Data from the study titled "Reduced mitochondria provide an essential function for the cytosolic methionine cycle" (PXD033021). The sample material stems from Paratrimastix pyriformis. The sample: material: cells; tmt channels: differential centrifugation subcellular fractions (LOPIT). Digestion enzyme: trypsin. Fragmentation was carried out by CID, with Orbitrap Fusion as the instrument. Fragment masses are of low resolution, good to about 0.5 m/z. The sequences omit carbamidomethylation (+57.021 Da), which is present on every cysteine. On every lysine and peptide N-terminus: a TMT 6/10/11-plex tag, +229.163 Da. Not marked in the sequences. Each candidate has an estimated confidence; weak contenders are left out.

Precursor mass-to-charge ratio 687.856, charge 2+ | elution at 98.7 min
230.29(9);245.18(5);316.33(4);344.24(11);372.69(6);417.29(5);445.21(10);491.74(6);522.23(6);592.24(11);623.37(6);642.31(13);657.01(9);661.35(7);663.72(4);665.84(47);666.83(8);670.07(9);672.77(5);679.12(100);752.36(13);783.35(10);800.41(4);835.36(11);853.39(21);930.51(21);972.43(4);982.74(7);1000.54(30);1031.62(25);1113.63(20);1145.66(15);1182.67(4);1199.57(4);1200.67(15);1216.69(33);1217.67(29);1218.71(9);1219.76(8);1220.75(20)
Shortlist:
1) NTFCTFLSR (near certain)
Theoretical neutral mass: 1373.6965 Da
Intensity explained: 57%
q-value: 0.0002
Source protein: Nodal modulator 3 (PAPYR_3891, A0ABQ8UQM5)
Protein's organism: Paratrimastix pyriformis
Order not shown by the fragments: none
Assigned peaks:
mz,ion
522.23,y4
623.37,y5
783.35,y6
930.51,y7
1031.62,y8
344.24,b1
445.21,b2
592.24,b3
752.36,b4
853.39,b5
1000.54,b6
1113.63,b7
1200.67,b8
245.18,y2-NH3
835.36,b5-H2O
1182.67,b8-H2O
316.33,a1
417.29,a2
972.43,a6
679.12,p-H2O++